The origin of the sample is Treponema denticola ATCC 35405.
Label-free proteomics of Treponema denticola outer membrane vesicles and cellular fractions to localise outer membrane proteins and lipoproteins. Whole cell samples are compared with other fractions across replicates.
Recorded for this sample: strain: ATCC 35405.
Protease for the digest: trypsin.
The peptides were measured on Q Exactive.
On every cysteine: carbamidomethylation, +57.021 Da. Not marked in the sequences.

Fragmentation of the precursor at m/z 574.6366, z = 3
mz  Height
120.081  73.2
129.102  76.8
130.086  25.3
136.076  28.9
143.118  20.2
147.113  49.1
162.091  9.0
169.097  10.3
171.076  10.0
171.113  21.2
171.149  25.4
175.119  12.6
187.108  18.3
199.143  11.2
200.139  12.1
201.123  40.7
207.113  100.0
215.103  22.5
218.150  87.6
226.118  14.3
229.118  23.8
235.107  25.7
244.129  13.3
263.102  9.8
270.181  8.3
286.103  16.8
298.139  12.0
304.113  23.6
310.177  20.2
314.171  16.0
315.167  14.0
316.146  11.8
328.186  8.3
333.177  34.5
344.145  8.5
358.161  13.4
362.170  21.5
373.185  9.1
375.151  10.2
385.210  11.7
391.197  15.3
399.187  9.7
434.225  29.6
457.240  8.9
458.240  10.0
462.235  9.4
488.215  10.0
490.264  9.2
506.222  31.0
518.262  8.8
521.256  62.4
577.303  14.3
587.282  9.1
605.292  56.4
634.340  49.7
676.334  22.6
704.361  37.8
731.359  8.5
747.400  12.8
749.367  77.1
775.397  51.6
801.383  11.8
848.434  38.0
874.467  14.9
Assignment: DKFDVVAVVDLSTDAK, probability 99%
Chemical formula: C76H124N18O27 | Mass error: -0.2 ppm | Explained intensity: 79% | Bonds covered: 14 of 15 | Order not shown by the fragments: D1-K2
Fragment matches:
F immonium: 120.081
y1-H2O: 129.102
y1-NH3: 130.086
VA-CO internal: 143.118
y1: 147.113
VA internal: 171.113
VV-CO internal: 171.149
DV-CO internal: 187.108
VV internal: 199.143
y2-H2O: 200.139
y2-NH3: 201.123
DV internal: 215.103
y2: 218.150
b2-H2O: 226.118
DL internal: 229.118
FD-CO internal: 235.107
b2: 244.129
FD internal: 263.102
VVA internal: 270.181
STD-H2O internal: 286.103
STD internal: 304.113
DVV internal: 314.171
y3-H2O: 315.167
VDL internal: 328.186
y3: 333.177
FDV internal: 362.170
b3-H2O: 373.185
STDA internal: 375.151
DVVA internal: 385.210
b3: 391.197
y4: 434.225
b4-H2O: 488.215
KFDV internal: 490.264
b4: 506.222
y5: 521.256
b5-H2O: 587.282
b5: 605.292
y6: 634.340
b6: 704.361
y7-H2O: 731.359
a7: 747.400
y7: 749.367
b7: 775.397
y8: 848.434
b8: 874.467